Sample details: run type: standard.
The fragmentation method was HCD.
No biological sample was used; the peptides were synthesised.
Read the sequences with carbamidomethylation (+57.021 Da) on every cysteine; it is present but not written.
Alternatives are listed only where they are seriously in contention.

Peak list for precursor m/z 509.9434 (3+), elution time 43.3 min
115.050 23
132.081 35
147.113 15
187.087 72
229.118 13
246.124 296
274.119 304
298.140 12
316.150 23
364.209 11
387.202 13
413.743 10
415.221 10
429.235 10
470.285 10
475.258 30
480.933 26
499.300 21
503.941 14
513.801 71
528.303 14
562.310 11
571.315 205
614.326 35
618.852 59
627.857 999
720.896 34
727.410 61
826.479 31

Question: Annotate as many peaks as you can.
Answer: 627.857 y11^2+ | 274.119 b2 | 246.124 a2 | 571.315 y10^2+ | 513.801 y9^2+ | 727.410 y6 | 618.852 y11-18^2+ | 614.326 y5 | 720.896 y12^2+ | 826.479 y7 | 480.933 y12^3+ | 316.150 int(LDS) | 499.300 y4 | 147.113 y1 | 503.941 prec-18^3+ | 387.202 b3 | 229.118 int(LD) | 298.140 int(LDS-18) | 562.310 y10-18^2+ | 364.209 y6^2+ | 429.235 int(LDSL) | 415.221 int(DSLV) | 470.285 y8^2+ | 413.743 y7^2+

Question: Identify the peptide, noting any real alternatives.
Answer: SWLDSLVLDSHKK
Probability correct: 99%
Lower-ranked matches: n/a